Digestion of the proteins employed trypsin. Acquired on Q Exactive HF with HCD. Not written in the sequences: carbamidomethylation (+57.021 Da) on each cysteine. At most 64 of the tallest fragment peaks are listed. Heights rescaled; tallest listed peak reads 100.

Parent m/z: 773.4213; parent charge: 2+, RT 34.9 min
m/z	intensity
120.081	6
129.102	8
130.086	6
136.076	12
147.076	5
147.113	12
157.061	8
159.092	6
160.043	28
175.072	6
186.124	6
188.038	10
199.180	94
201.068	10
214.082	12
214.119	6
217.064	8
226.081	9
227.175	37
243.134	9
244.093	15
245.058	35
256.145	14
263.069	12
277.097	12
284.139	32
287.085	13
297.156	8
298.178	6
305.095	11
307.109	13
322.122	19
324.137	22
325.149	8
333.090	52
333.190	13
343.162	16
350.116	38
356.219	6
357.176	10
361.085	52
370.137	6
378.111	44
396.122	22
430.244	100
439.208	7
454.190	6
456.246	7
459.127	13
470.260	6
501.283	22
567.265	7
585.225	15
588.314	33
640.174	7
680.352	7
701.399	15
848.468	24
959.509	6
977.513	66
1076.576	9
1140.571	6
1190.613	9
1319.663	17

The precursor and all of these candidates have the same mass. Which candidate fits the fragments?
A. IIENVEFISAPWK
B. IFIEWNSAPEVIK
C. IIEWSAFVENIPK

A = IIENVEFISAPWK.

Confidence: 0.99
Annotation:
430.244 → y3
199.180 → a2
977.513 → y8
227.175 → b2
588.314 → y5
284.139 → internal-PW
848.468 → y7
501.283 → y4
1319.663 → y11
343.162 → internal-ENV
244.093 → internal-EN
701.399 → y6
256.145 → internal-PW-CO
333.190 → y2
147.113 → y1
357.176 → internal-IEN
1190.613 → y10
243.134 → internal-IE
226.081 → internal-EN-H2O
1076.576 → y9
129.102 → y1-H2O
325.149 → internal-ENV-H2O
456.246 → internal-IENV
214.119 → internal-NV
356.219 → b3
186.124 → internal-NV-CO
120.081 → immonium F
130.086 → y1-NH3
159.092 → immonium W
470.260 → b4